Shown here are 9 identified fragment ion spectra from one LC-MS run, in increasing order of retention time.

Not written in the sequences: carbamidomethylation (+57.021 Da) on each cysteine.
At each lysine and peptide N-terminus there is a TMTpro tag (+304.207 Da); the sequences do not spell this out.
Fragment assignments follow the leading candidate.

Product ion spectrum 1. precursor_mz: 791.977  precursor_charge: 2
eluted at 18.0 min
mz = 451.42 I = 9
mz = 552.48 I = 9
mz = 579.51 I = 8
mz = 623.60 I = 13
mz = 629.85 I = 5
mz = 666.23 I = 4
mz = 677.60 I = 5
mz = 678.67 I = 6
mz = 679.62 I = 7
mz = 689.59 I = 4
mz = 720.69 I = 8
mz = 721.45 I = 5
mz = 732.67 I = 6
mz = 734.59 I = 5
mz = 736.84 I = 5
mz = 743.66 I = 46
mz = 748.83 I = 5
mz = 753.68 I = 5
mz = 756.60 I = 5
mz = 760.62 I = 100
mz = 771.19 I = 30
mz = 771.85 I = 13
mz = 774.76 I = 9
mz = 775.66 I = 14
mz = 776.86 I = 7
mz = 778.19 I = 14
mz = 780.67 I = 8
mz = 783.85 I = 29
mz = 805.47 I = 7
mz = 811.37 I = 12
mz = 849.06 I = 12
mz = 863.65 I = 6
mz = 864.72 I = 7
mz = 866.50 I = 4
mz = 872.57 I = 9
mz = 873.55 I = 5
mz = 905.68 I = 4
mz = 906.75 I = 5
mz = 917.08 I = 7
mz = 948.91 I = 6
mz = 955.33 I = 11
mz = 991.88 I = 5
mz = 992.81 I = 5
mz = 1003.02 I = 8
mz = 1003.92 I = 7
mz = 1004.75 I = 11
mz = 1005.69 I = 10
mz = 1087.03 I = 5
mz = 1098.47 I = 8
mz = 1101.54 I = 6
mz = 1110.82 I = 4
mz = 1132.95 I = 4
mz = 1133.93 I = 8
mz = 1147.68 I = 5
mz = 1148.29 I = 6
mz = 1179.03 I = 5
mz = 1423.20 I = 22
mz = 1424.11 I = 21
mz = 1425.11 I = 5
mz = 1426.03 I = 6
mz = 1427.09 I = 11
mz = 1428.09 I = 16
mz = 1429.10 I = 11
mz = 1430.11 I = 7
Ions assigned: y1 +K = 451.42, y2 +Q = 579.51, y3 +V = 678.67, y5 +GQ = 863.65, y6 +Q = 991.88, b4 = 720.69, b6 +GQ = 905.68, b7 +V = 1004.75, b8 +Q = 1132.95, b5-NH3 = 760.62
Proposed peptide: TSVQGQVQK (90%)

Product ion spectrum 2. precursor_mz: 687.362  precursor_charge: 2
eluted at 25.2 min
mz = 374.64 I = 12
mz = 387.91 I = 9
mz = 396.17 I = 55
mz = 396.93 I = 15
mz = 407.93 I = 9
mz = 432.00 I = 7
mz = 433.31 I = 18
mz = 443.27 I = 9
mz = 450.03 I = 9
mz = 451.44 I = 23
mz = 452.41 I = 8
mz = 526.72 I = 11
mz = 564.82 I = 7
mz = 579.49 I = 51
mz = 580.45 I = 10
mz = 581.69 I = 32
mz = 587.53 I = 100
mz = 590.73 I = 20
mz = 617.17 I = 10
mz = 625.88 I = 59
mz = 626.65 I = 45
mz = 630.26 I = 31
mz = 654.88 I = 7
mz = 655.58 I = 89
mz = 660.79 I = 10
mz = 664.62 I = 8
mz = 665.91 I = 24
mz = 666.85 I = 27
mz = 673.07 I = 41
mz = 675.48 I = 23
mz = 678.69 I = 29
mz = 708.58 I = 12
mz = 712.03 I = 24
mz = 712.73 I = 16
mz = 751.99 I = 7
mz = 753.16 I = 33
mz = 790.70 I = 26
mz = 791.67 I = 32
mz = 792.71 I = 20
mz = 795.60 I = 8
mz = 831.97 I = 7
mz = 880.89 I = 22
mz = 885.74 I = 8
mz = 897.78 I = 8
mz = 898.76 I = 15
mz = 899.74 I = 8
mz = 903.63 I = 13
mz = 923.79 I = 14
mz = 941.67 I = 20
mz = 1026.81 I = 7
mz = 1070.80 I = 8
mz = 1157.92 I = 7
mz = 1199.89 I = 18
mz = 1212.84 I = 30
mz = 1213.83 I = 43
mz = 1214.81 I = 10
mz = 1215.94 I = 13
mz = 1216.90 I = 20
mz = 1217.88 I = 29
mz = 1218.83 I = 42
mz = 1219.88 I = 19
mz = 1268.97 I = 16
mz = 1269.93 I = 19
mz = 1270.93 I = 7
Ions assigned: y3 +FER = 451.44, y4 +Q = 579.49, y7 +FQS = 941.67, b3 +QFQ = 708.58, b4 +S = 795.60, b5 +Q = 923.79, b6 +F = 1070.80, b7 +E = 1199.89, b1 or y3-H2O = 433.31, prec-H2O++ = 678.69, y3 13C = 452.41
Proposed peptide: QFQSQFER (90%)

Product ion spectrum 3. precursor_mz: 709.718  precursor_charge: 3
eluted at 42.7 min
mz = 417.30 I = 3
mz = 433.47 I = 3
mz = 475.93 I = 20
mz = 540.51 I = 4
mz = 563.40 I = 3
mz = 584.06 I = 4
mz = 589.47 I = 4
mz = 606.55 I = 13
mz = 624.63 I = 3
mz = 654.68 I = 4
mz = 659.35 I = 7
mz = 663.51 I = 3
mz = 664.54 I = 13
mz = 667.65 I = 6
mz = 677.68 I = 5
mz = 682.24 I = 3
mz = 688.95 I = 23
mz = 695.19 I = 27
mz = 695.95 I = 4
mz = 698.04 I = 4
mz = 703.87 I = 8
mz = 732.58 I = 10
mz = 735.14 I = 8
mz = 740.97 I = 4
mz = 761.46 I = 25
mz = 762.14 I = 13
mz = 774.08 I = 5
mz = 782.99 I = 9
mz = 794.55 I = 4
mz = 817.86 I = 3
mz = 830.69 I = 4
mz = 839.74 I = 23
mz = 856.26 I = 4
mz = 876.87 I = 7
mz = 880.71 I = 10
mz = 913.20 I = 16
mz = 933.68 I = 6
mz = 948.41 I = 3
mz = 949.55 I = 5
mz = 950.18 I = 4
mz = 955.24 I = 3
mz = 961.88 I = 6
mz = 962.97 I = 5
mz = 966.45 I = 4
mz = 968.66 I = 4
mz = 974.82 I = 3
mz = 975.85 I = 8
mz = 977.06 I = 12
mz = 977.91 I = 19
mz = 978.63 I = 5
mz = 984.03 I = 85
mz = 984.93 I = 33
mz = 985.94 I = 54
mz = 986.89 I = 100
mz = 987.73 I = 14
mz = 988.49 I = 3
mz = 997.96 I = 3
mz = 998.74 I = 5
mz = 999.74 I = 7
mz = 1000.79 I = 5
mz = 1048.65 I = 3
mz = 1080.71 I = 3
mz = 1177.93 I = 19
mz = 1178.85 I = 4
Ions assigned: y4 = 563.40, y5 +T = 664.54, y7 +SE = 880.71, y9 +SL = 1080.71, y10 +P = 1177.93, y11++ +R = 667.65, y13++ +TS = 761.46, y15++ +TE = 876.87, b3 +ATE = 606.55, b5 +TS = 794.55, b6++ +R = 475.93, b9++ +PSL = 624.63, b11++ +SE = 732.58, b12++ +T = 782.99, b13++ +L = 839.74, b14++ +F = 913.20, b15++ +Q = 977.06, b6-NH3 = 933.68, y10 13C = 1178.85
Proposed peptide: ATETSRPSLSETLFQR (99%)

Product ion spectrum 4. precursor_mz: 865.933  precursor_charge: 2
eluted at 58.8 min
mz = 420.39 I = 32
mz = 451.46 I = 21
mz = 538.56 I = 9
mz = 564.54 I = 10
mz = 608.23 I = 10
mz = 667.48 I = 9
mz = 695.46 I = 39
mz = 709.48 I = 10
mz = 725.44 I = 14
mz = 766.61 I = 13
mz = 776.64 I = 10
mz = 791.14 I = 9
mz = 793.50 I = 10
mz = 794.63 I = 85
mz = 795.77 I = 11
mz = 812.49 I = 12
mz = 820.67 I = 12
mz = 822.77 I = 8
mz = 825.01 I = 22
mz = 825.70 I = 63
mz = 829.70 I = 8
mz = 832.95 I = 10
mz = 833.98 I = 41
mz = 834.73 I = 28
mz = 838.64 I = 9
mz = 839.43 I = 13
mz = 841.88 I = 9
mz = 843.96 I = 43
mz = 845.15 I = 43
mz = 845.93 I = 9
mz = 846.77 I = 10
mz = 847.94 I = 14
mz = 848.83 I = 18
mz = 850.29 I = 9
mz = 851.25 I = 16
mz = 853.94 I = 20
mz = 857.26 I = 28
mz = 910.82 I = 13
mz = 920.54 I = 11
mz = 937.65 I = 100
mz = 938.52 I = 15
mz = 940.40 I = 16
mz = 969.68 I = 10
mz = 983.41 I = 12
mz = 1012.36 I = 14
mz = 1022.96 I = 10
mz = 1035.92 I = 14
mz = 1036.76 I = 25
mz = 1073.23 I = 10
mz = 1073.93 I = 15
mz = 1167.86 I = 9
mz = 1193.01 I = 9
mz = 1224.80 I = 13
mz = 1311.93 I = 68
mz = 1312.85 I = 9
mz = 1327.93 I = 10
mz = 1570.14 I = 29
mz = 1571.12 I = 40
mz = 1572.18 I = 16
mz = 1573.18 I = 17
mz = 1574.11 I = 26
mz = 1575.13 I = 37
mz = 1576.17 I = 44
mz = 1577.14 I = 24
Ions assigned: y6 = 709.48, y8 +PM = 937.65, y9 +V = 1036.76, y10 +M = 1167.86, y11 +G = 1224.80, y12 +S = 1311.93, b1 +D = 420.39, b3 +SG = 564.54, b4 +M = 695.46, b5 +V = 794.63, b10 = 1327.93, b5-H2O = 776.64, a4 = 667.48, a5 = 766.61, prec-H2O++ = 857.26, b5 13C = 795.77, y8 13C = 938.52, y12 13C = 1312.85
Proposed peptide: DSGMVPMTGFTQR (99%)

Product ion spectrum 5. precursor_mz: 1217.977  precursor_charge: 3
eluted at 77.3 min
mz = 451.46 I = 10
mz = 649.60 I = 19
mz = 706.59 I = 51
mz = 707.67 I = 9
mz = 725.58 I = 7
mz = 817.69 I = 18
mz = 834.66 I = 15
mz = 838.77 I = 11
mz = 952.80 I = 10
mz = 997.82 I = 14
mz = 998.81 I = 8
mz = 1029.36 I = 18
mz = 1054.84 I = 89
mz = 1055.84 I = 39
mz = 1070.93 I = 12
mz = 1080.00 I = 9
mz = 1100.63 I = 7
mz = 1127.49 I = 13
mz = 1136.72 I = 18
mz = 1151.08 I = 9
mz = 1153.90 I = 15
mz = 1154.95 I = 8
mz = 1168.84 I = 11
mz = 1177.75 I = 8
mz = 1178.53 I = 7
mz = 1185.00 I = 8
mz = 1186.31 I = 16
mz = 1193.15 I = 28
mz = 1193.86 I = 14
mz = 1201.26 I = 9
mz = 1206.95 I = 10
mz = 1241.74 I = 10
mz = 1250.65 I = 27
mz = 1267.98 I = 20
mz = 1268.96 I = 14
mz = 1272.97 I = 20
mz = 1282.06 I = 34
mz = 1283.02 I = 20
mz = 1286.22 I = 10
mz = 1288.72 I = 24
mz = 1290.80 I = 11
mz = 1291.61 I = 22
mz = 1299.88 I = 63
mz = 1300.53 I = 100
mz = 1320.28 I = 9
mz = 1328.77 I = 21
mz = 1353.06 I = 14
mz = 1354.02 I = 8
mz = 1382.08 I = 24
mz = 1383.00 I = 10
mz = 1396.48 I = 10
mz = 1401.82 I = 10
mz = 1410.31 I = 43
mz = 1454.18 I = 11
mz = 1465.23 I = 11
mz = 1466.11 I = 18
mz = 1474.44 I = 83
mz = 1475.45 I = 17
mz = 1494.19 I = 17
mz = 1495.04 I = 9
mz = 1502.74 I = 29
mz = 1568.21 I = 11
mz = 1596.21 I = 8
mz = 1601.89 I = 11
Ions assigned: y1 +K = 451.46, y3 +PT = 649.60, y4 +G = 706.59, y5 +Q = 834.66, y6 +Y = 997.82, y7 +G = 1054.84, y8 +V = 1153.90, y9 +N = 1267.98, y10 +N = 1382.08, y12 +TL = 1596.21, y20++ = 1186.31, b4 = 725.58, b5 +L = 838.77, b6 +N = 952.80, b8 +SE = 1168.84, b9 +I = 1282.06, b10 +A = 1353.06, b11 +T = 1454.18, b12 +N = 1568.21, b17++ = 1029.36, b18++ +T = 1080.00, b22++ = 1299.88, b26++ = 1502.74, y5-NH3 = 817.69, b18-H2O++ = 1070.93, b19-H2O++ = 1127.49, y6 13C = 998.81, y7 13C = 1055.84, y8 13C = 1154.95, y9 13C = 1268.96, b9 13C = 1283.02, b10 13C = 1354.02, y10 13C = 1383.00
Proposed peptide: HGIILNSEIATNGETSDTLNNVGYQGPTK (99%)

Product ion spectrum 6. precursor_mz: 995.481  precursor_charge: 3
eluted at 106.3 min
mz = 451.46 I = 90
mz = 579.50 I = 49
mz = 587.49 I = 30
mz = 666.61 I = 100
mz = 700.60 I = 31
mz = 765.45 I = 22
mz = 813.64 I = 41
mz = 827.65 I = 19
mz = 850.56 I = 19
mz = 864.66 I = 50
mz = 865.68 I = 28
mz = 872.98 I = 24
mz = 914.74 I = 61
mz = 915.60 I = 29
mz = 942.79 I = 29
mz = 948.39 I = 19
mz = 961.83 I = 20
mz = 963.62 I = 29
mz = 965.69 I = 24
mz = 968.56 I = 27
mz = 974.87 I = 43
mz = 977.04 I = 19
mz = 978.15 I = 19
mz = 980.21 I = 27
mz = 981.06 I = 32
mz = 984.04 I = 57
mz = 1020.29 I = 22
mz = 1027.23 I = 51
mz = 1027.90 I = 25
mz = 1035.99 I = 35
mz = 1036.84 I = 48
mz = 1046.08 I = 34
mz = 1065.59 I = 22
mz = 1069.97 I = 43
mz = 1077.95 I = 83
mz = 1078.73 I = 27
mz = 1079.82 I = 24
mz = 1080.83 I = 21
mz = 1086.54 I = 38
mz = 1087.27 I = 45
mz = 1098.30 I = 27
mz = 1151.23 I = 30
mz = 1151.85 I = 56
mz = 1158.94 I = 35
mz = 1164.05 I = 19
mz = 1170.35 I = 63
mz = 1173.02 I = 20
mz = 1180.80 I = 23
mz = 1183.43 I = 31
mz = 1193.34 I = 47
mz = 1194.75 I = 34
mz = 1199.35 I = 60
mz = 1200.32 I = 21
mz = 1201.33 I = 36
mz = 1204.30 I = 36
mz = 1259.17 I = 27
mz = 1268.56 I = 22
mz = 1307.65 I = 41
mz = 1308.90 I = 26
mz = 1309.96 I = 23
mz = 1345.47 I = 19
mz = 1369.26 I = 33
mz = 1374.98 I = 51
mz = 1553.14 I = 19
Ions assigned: y1 +K = 451.46, y2 +Q = 579.50, y3 +S = 666.61, y4 +M[Oxidation] = 813.64, y5 +T = 914.74, y6 +L = 1027.90, b3 +WCN = 765.45, b4 +V = 864.66, b7 +QST = 1180.80, b11++ = 850.56, b14++ +EEL = 1035.99, b15++ +T = 1086.54, b14-H2O++ = 1027.23, b15-H2O++ = 1077.95, b16-H2O++ = 1151.23, b17-H2O++ = 1194.75, b4 13C = 865.68, y5 13C = 915.60
Proposed peptide: WCNVQSTQDEFEELTM[Oxidation]SQK (99%)

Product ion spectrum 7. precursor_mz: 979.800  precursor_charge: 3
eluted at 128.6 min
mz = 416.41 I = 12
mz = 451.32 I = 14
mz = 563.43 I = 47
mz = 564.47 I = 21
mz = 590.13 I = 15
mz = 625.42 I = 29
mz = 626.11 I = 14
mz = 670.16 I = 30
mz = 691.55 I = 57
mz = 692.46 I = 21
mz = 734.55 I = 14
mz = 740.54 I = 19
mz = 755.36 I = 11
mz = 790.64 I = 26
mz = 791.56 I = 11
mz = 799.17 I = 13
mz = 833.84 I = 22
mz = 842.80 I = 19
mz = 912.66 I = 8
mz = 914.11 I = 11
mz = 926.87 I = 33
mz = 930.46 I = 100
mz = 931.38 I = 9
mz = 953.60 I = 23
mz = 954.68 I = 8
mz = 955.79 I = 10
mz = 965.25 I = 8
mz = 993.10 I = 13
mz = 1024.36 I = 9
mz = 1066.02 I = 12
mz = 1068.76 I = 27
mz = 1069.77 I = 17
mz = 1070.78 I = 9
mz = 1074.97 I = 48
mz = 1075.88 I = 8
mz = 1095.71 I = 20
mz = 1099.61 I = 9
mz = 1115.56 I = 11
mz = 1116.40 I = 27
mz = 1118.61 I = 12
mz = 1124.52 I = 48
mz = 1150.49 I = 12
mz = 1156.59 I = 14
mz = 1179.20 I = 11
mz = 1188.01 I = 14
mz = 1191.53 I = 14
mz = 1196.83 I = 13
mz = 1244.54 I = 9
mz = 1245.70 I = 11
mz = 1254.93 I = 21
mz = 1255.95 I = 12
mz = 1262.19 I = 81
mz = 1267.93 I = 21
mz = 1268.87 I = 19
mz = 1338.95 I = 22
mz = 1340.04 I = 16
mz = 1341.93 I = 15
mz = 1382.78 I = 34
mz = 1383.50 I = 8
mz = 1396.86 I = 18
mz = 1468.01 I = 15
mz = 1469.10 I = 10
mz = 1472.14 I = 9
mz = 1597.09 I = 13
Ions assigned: y3 +QLR = 416.41, y4 +F = 563.43, y5 +Q = 691.55, y6 +V = 790.64, y7 +Y = 953.60, y8 +D = 1068.76, y9 +W = 1254.93, y10 +S = 1341.93, y18++ = 1099.61, y19++ +N = 1156.59, b4 = 740.54, b7 +PEE = 1095.71, b8 +T = 1196.83, b9 +A = 1267.93, b10 +A = 1338.95, b10++ = 670.16, b11 +E = 1468.01, b11++ = 734.55, b12 +E = 1597.09, b12++ = 799.17, b13++ +S = 842.80, b15++ +WD = 993.10, b16++ +Y = 1074.97, b14-H2O++ = 926.87, b18-H2O++ = 1179.20, y4 13C = 564.47, y5 13C = 692.46, y6 13C = 791.56, y7 13C = 954.68, y8 13C = 1069.77, y9 13C = 1255.95, b9 13C = 1268.87, b10 13C = 1340.04, b11 13C = 1469.10
Proposed peptide: YGTNPEETAAEESWDYVQFQLR (99%)

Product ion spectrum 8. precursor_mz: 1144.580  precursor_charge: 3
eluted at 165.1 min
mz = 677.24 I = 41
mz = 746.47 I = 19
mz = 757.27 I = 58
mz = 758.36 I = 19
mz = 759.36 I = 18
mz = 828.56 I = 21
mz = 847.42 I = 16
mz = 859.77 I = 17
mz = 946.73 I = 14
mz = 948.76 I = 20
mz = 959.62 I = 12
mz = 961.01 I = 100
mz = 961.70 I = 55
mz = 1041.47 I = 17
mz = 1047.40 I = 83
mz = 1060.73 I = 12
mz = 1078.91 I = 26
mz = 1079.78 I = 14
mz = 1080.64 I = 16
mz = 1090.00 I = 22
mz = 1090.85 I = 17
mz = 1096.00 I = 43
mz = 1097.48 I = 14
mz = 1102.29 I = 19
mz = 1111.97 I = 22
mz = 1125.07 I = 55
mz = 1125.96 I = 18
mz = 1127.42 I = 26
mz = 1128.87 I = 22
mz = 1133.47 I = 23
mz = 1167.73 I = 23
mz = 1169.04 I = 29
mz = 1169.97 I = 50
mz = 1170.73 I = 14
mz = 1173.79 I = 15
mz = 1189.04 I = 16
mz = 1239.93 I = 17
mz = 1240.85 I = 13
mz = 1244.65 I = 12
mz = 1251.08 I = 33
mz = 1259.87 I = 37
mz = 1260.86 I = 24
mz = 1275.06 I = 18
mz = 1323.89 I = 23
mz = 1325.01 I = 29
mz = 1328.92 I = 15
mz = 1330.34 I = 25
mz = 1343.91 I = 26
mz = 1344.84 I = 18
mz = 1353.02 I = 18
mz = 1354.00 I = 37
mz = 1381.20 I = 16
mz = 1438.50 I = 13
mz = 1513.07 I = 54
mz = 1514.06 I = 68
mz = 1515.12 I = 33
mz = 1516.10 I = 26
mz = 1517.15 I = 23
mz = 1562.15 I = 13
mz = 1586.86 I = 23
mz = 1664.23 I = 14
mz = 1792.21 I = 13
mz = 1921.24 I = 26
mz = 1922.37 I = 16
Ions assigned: y6 = 746.47, y7 +L = 859.77, y10 +EAE = 1189.04, y11 +A = 1259.87, y14 +PGV = 1513.07, y14++ = 757.27, y19++ = 1097.48, b6 = 948.76, b7 +Y = 1111.97, b8 +Q = 1239.93, b9 +L = 1353.02, b9++ = 677.24, b21++ = 1343.91, b8 13C = 1240.85, y11 13C = 1260.86
Proposed peptide: ANPVFDYQLYFQEPGVAEAELEQNLSR (90%)

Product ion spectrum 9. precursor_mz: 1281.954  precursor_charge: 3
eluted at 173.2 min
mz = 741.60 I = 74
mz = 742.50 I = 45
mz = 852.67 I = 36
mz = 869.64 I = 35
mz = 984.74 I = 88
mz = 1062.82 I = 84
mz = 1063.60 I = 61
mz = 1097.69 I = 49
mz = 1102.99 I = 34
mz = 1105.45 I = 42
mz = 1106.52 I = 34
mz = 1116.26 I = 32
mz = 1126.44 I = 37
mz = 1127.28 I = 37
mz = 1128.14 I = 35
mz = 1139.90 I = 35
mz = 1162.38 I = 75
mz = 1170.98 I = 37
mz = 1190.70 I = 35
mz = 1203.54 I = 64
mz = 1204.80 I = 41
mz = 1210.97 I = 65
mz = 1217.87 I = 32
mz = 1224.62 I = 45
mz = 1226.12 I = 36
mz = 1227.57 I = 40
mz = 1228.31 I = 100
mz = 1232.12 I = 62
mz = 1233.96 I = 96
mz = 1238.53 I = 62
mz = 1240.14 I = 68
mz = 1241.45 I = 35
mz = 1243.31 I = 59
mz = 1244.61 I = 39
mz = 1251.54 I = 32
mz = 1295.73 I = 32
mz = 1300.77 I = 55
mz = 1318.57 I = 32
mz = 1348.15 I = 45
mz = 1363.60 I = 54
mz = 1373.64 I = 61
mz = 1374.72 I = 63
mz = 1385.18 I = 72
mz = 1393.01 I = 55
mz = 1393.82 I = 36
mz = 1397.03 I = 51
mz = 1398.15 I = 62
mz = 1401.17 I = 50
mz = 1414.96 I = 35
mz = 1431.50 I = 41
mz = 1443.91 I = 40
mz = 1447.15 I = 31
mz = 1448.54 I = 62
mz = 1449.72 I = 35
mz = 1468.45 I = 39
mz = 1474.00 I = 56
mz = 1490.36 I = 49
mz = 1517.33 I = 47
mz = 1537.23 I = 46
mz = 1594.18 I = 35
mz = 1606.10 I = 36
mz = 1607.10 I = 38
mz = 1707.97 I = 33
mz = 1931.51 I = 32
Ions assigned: y6 = 741.60, y7 +Q = 869.64, y8 +D = 984.74, y9 +L = 1097.69, y10 +L = 1210.97, y13 +TMY = 1606.10, b11 = 1474.00, b16++ = 1062.82, b18++ +DT = 1170.98, y6 13C = 742.50, y13 13C = 1607.10
Proposed peptide: MPGQTEDPAELMLENYDTMYLLDQPVLEQR (90%)

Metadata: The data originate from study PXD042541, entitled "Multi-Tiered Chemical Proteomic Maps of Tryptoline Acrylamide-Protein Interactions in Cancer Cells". Source species: Homo sapiens. Experimental condition: strain: Ramos; material: cells. Proteins were digested with trypsin. Ion dissociation was performed by CID. The fragment scans are low resolution (about ±0.5 m/z).